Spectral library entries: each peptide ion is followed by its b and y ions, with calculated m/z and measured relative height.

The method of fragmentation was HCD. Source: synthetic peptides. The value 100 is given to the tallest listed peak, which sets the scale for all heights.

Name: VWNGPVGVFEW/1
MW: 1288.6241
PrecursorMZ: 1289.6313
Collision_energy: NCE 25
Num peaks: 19
205.097 1 y1
286.155 5 b2
334.140 3 y2
400.198 6 b3
457.219 13 b4
481.208 6 y3
554.272 12 b5
580.277 1 y4
637.298 10 y5
653.341 58 b6
710.362 29 b7
736.366 2 y6
809.430 95 b8
833.419 74 y7
890.441 100 y8
956.499 45 b9
1004.484 55 y9
1085.542 61 b10
1190.563 11 y10

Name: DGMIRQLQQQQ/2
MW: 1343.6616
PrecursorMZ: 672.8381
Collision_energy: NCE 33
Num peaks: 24
147.076 100 y1
173.056 3 b2
275.135 14 y2
287.144 1 b5++
304.096 14 b3
351.174 2 b6++
403.194 5 y3
407.716 4 b7++
417.180 2 b4
471.745 6 b8++
521.294 1 y8++
531.252 2 y4
535.774 6 b9++
573.281 15 b5
599.803 5 b10++
615.325 1 y10++
644.336 1 y5
701.340 11 b6
814.424 30 b7
928.496 8 y7
942.483 41 b8
1041.580 3 y8
1070.541 20 b9
1198.600 8 b10

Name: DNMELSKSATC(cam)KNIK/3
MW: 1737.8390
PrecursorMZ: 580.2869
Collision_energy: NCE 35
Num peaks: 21
147.113 55 y1
230.077 100 b2
260.197 16 y2
361.118 11 b3
374.240 17 y3
382.210 4 y6++
417.729 4 y7++
461.245 5 y8++
490.160 3 b4
502.335 9 y4
525.292 19 y9++
568.808 48 y10++
625.350 62 y11++
662.365 17 y5
689.872 45 y12++
755.392 30 y13++
763.413 23 y6
834.450 19 y7
921.482 45 y8
1049.577 9 y9
1136.609 7 y10

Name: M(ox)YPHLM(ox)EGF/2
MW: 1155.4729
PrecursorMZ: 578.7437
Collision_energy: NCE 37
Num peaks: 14
166.086 100 y1
223.108 27 y2
311.106 7 b2
329.655 2 b5++
352.150 2 y3
403.172 3 b6++
408.159 11 b3
545.218 12 b4
612.270 2 y5
658.302 12 b5
749.329 4 y6
805.337 7 b6
846.381 10 y7
934.380 2 b7

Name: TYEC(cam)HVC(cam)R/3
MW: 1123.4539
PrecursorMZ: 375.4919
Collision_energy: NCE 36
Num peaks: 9
175.119 53 y1
265.118 28 b2
286.142 55 y4++
335.150 75 y2
366.157 18 y5++
434.218 100 y3
571.277 62 y4
731.308 28 y5
860.350 5 y6

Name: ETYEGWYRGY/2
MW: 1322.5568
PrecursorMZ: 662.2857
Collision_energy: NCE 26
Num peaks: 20
182.081 3 y1
231.098 10 b2
239.103 5 y2
372.677 1 y5++
394.161 4 b3
395.204 16 y3
465.709 1 y7++
523.203 3 b4
547.241 10 y8++
558.267 45 y4
580.225 1 b5
597.764 1 y9++
744.346 23 y5
766.304 1 b6
801.368 100 y6
930.410 45 y7
1085.469 2 b8
1093.474 29 y8
1142.490 1 b9
1194.521 2 y9

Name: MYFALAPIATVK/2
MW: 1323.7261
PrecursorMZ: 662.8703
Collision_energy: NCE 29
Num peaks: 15
147.113 7 y1
246.181 2 y2
295.111 95 b2
314.705 5 y6++
347.229 9 y3
418.266 12 y4
442.180 49 b3
513.217 21 b4
626.301 3 b5
628.403 95 y6
699.440 100 y7
812.524 83 y8
883.561 83 y9
1030.630 99 y10
1193.693 11 y11

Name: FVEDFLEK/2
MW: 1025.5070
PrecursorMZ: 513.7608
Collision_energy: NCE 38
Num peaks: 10
147.113 46 y1
247.144 32 b2
276.155 65 y2
376.187 15 b3
389.239 47 y3
491.214 12 b4
536.308 50 y4
651.335 29 y5
780.377 100 y6
879.446 30 y7